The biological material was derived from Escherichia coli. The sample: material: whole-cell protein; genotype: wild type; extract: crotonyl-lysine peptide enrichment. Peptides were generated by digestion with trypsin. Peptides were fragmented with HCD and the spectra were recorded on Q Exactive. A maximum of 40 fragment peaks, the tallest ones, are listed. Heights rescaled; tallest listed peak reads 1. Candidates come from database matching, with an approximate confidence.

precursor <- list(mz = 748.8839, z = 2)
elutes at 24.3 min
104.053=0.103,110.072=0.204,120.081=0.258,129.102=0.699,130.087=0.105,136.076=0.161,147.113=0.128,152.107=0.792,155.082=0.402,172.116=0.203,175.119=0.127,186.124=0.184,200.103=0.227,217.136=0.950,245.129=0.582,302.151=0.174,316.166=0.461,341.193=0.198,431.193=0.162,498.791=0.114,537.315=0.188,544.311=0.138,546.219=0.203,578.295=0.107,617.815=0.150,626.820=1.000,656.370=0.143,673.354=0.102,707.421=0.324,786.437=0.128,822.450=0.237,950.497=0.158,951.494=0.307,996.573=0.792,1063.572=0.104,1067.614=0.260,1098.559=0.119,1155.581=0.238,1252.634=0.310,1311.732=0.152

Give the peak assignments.
147.113 → y1 +K
341.193 → y3 +GH
537.315 → y4 +K[Crotonyl]
707.421 → y6 +GI
822.450 → y7 +D
951.494 → y8 +E
1098.559 → y9 +F
1155.581 → y10 +G
578.295 → y10++
1252.634 → y11 +P
626.820 → y11++
245.129 → b2 +MI
129.102 → y1-H2O
130.087 → y1-NH3
617.815 → y11-H2O++
217.136 → a2
155.082 → internal PG
302.151 → internal PGF
431.193 → internal PGFE
546.219 → internal PGFED
104.053 → Imm-M
110.072 → Imm-H
120.081 → Imm-F

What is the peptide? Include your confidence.
MIPGFEDGIK[Crotonyl]GHK
How sure: 99%

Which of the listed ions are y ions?
y1, y3, y4, y6, y7, y8, y9, y10 and y11.

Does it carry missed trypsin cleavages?
None present.

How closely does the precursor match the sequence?
The calculated m/z equals 748.8819; accordingly, the error equals +2.6 ppm.

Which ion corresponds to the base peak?
The peak at m/z 626.820 is the ion y11++, which here means the last 11 residues (PGFEDGIKGHK), charge 2+.